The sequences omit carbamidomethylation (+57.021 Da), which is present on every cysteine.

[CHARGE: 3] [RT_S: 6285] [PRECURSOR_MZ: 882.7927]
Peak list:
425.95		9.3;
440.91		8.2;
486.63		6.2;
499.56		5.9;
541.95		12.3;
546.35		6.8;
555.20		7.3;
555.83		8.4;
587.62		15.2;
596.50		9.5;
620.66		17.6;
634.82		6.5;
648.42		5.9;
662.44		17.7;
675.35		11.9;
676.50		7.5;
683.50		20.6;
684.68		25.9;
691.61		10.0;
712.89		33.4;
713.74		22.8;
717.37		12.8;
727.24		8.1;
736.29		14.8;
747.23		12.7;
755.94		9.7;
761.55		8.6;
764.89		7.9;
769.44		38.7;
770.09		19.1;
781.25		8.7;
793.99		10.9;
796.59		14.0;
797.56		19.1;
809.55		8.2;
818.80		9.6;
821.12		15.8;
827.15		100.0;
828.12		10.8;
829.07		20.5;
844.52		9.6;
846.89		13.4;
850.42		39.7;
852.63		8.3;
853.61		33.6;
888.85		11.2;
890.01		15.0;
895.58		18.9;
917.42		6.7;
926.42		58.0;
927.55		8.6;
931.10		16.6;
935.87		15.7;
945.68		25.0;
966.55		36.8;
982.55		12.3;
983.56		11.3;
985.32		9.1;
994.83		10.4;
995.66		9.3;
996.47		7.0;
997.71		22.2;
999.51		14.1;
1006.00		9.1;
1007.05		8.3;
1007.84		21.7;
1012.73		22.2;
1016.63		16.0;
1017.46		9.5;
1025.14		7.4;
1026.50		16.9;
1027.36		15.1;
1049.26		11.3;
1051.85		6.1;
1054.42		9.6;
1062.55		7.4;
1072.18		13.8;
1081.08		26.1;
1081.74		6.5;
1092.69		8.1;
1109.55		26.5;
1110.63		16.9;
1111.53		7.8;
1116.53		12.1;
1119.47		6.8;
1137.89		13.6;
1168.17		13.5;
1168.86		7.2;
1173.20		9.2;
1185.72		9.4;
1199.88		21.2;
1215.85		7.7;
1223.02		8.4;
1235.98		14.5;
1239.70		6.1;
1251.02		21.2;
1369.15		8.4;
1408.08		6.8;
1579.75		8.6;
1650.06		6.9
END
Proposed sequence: DAWALRHFIEQGIDVVLSQSYAK (prob. 0.98)
Modified residues: none
Formula: C121H184N32O35
Error: -1.5 ppm
Explained intensity: 34%
Source protein: Aspartate aminotransferase, mitochondrial (GOT2, P00508)
Species: Gallus gallus
Precursor neutral mass: 2645.356 Da
Annotation: 827.15 (b14(2+)), 926.42 (b16(2+)), 850.42 (b7), 712.89 (b12(2+)), 1109.55 (y10), 684.68 (b11(2+) or b18(3+)), 997.71 (b8), 1251.02 (b22(2+)), 683.50 (y6), 895.58 (y8), 620.66 (b10(2+)), 1026.50 (b18(2+)), 821.12 (y21(3+)), 796.59 (y7), 1137.89 (y20(2+)), 982.55 (b17(2+)), 596.50 (y5), 425.95 (b7(2+)), 1092.69 (b9-H2O or y10-NH3), 1650.06 (y15), 1239.70 (b10), 499.56 (b8(2+))

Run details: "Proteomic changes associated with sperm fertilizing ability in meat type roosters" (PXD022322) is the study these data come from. The material is from Gallus gallus. Conditions of this sample: material: spermatozoa. Protease: trypsin. MS used: LTQ Orbitrap Velos. MS2 resolution: low (0.5 m/z tolerance).